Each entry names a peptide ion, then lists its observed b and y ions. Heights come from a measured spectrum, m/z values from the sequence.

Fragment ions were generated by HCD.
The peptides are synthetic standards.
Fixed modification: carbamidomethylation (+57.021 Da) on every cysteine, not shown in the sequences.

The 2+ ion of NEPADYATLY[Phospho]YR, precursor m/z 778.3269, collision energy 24
244.093 10 b2
338.182 2 y2
341.146 2 b3
527.210 2 b5
581.212 7 y3
656.784 100 y10 2+
690.273 2 b6
694.296 4 y4
721.305 1 y11 2+
761.310 3 b7
795.344 12 y5
866.381 10 y6
1029.444 8 y7
1144.471 8 y8
1215.508 3 y9
1312.561 20 y10

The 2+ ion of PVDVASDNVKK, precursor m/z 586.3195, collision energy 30
147.113 10 y1
197.128 34 b2
312.155 52 b3
411.224 18 b4
482.261 9 b5
488.319 12 y4
537.793 3 y10 2+
569.293 2 b6
603.346 8 y5
684.320 5 b7
690.378 28 y6
761.415 55 y7
860.484 23 y8
975.511 100 y9
1025.526 3 b10
1074.579 23 y10

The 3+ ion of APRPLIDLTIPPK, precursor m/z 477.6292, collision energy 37
147.113 10 y1
169.097 1 b2
171.113 1 y3 2+
211.629 1 b4 2+
244.166 34 y2
325.198 8 b3
341.218 100 y3
382.227 3 b7 2+
422.251 1 b4
454.302 5 y4
535.335 38 b5
555.350 4 y5
648.419 6 b6
668.434 2 y6
763.446 40 b7
783.461 4 y7
876.530 4 b8
977.578 3 b9

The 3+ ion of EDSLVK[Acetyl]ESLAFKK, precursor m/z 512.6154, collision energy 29
147.113 8 y1
245.077 4 b2
247.160 2 y4 2+
275.208 7 y2
303.702 2 y5 2+
332.109 2 b3
347.218 4 y6 2+
411.740 5 y7 2+
422.276 8 y3
445.193 2 b4
493.313 15 y4
496.792 90 y8 2+
544.261 2 b5
546.327 100 y9 2+
602.869 18 y10 2+
606.397 6 y5
646.385 26 y11 2+
693.429 18 y6
703.898 6 y12 2+
822.472 22 y7
992.578 10 y8
1091.646 2 y9

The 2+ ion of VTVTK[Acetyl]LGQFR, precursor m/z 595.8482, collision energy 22
175.119 10 y1
201.123 33 b2
300.192 4 b3
322.187 25 y2
371.229 4 b7 2+
395.732 5 y6 2+
401.239 14 b4
446.256 29 y7 2+
450.246 18 y3
495.790 93 y8 2+
507.267 100 y4
546.314 25 y9 2+
571.345 27 b5
620.352 84 y5
684.429 25 b6
741.451 7 b7
790.457 37 y6
869.509 11 b8
891.505 73 y7
990.573 43 y8
1016.578 5 b9
1091.621 6 y9

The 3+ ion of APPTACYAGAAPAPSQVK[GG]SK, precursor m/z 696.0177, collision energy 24
169.097 19 b2
234.145 3 y2
266.150 1 b3
367.198 3 b4
438.235 2 b5
444.251 65 y7 2+
476.283 5 y3
479.769 2 y8 2+
528.296 100 y9 2+
563.814 15 y10 2+
575.351 4 y4
598.265 2 b6
663.362 1 y13 2+
703.410 3 y5
761.329 6 b7
790.442 6 y6
824.909 2 y15 2+
832.366 7 b8
860.428 2 y16 2+
887.495 79 y7
889.387 28 b9
910.952 2 y17 2+
958.532 12 y8
959.478 57 y18 2+
960.424 52 b10
1031.462 79 b11
1055.584 74 y9
1126.621 4 y10
1128.514 1 b12
1199.551 16 b13
1254.680 3 y12

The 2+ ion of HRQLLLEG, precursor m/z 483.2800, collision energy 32
205.082 9 y2
268.159 57 b4 2+
294.167 7 b2
318.166 6 y3
324.701 95 b5 2+
381.243 41 b6 2+
422.226 7 b3
445.764 26 b7 2+
535.310 43 b4
648.394 100 b5
761.478 44 b6
828.494 6 y7

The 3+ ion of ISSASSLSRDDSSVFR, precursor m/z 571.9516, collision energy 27
175.119 3 y1
201.123 19 b2
534.757 4 y9 2+
560.267 2 b11 2+
591.299 4 y10 2+
595.320 5 y5
634.815 11 y11 2+
678.331 29 y12 2+
710.347 2 y6
713.850 18 y13 2+
757.366 98 y14 2+
800.882 100 y15 2+

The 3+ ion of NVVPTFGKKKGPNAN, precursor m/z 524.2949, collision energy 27
133.061 1 y1
214.119 25 b2
313.187 8 b3
530.799 2 y10 2+
581.322 2 y11 2+
629.849 86 y12 2+
679.383 100 y13 2+
728.405 1 y7
728.917 4 y14 2+

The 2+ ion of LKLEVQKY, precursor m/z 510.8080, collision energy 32
182.081 19 y1
242.186 45 b2
310.176 55 y2
355.270 17 b3
356.224 10 b6 2+
438.235 17 y3
454.266 51 y7 2+
484.313 7 b4
537.303 28 y4
583.381 12 b5
666.346 33 y5
711.440 11 b6
779.430 100 y6
839.535 5 b7
907.525 13 y7